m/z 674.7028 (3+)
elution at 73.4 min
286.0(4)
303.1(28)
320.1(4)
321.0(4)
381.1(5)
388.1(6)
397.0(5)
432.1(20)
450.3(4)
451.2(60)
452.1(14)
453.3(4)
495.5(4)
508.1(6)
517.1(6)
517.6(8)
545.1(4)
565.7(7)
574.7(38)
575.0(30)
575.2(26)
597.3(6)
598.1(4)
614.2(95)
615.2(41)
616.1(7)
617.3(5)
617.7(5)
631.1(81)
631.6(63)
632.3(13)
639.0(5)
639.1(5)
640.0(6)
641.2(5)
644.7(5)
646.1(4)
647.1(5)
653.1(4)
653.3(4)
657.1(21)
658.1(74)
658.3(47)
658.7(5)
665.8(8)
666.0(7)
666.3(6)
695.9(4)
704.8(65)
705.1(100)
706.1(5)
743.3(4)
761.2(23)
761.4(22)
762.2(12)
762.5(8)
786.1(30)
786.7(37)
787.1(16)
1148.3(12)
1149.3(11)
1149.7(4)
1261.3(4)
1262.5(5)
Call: [TMTpro]-EK[Glutaryl]DLEDLFYK[TMTpro]
Probability: 70%
Measured neutral mass: 2021.087 Da
Interpreted peaks: 451.2 -> y1 | 614.2 -> y2 | 761.2 -> y3 | 381.1 -> y3(2+) | 517.1 -> b5(2+) | 1148.3 -> b6 | 574.7 -> b6(2+) | 631.1 -> b7(2+) | 705.1 -> b8(2+) | 786.7 -> b9(2+) | 597.3 -> y2-17 | 743.3 -> y3-18 | 658.3 -> b2-18 | 452.1 -> y1+i | 615.2 -> y2+i | 1149.3 -> b6+i

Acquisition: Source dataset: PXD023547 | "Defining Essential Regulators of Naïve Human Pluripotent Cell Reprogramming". The sample was taken from Homo sapiens. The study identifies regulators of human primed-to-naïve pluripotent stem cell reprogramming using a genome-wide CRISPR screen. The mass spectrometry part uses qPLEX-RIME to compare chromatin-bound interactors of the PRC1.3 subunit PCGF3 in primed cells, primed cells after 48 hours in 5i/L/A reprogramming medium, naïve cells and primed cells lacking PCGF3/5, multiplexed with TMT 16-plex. Sample details: material: pluripotent stem cell chromatin; extract: anti-PCGF3+5 chromatin immunoprecipitation (RIME). Cleavage enzyme: trypsin. Fragmentation was carried out by CID, with Orbitrap Fusion Lumos as the instrument. Expect fragment mass errors of up to 0.5 m/z.